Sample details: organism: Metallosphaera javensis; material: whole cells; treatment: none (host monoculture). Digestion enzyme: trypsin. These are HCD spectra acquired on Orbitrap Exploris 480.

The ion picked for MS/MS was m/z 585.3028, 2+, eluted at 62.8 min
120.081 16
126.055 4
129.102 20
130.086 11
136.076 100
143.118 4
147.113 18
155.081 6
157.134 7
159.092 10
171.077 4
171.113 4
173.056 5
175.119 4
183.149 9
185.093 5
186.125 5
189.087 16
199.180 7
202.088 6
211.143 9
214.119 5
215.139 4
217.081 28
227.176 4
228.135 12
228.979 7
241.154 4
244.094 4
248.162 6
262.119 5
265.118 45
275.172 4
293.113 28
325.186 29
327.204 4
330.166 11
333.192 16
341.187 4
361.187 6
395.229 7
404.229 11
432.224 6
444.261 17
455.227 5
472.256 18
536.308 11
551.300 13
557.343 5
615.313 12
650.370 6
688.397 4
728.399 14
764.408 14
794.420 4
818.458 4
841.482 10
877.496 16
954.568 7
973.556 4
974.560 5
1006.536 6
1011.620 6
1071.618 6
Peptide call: YEINVFAWK
Confidence: 99%
Also possible: none found
Modifications: none
Elemental formula: C58H80N12O14
Monoisotopic mass: 1168.5917 Da
Matched intensity: 52%
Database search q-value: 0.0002
Measured neutral mass: 1168.591 Da
Ion assignments: 147.113 = y(1), 333.192 = y(2), 404.229 = y(3), 551.300 = y(4), 650.370 = y(5), 764.408 = y(6), 877.496 = y(7), 1006.536 = y(8), 293.113 = b(2), 129.102 = y(1)-H2O, 130.086 = y(1)-NH3, 265.118 = a(2), 186.125 = internal NV-CO, 214.119 = internal NV, 228.135 = internal IN, 327.204 = internal INV, 361.187 = internal NVF, 432.224 = internal NVFA, 120.081 = immonium F, 136.076 = immonium Y, 159.092 = immonium W
Likely interfering peptide: SELLLGYFTK (2+, m/z 585.82): 217.081 = b(2), 248.162 = y(2), 330.166 = b(3), 395.229 = y(3), 615.313 = y(5), 728.399 = y(6), 841.482 = y(7), 954.568 = y(8)